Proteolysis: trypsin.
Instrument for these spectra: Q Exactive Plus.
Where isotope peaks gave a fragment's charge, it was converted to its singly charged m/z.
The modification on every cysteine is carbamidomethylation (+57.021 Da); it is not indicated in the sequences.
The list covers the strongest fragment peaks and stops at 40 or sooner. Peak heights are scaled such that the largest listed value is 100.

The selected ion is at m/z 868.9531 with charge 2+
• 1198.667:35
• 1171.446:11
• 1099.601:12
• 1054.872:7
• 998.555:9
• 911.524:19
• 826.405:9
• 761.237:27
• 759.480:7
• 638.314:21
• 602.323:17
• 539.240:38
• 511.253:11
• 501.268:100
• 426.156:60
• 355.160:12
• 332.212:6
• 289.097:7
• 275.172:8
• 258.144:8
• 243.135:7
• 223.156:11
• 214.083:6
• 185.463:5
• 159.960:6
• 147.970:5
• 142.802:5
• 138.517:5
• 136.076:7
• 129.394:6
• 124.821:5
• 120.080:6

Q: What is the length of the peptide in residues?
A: It contains 15 residues.

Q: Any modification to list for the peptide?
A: Nope.

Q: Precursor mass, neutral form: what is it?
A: 1735.892 Da, calculated as (m/z − 1.00728) × 2.

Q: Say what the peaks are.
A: 275.172 -> y2 | 501.268 -> y4 | 911.524 -> y8 | 998.555 -> y9 | 1099.601 -> y10 | 1198.667 -> y11 | 289.097 -> b2 | 426.156 -> b3 | 539.240 -> b4 | 638.314 -> b5 | 258.144 -> y2-NH3 | 355.160 -> internal PEQ

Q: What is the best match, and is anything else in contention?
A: {"CQHIVTSPVLTPEQK": "very strong, 99%"}

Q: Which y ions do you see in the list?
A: y2, y4, y8, y9, y10 and y11.